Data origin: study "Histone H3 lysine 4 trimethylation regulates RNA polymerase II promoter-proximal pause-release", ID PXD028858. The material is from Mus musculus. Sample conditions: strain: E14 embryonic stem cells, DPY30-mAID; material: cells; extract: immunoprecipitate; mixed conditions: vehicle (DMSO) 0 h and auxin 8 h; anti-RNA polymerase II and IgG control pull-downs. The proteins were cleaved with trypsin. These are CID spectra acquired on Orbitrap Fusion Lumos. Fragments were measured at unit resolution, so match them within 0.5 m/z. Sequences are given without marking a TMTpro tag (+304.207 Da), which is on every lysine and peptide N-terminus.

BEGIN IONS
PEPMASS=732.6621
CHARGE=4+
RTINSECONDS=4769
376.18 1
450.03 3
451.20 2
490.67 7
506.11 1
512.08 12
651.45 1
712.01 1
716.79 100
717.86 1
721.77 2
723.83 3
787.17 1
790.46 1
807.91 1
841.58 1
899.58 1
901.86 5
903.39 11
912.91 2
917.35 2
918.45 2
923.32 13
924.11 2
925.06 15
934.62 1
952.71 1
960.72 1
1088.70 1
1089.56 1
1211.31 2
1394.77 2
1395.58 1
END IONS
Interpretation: TTPSVVAFTADGERLVGM(ox)PAKR 0.90
PTMs: oxidation on M18; Chemical formula: C116[13C]14H217N31[15N]4O38S; Matched intensity: 21%; Cleavages seen: 3 of 21; From protein: Stress-70 protein, mitochondrial (Hspa9, P38647); Position in protein: 86-107; Observed mass: 2926.619 Da; Stretches of unproven order: T1-D11, G12-L15, G17-R22
Annotated peaks: 490.67 = y6++; 512.08 = y11+++; 901.86 = y14-H2O++; 925.06 = b15++; 1394.77 = b11+; 1395.58 = b11+ M+1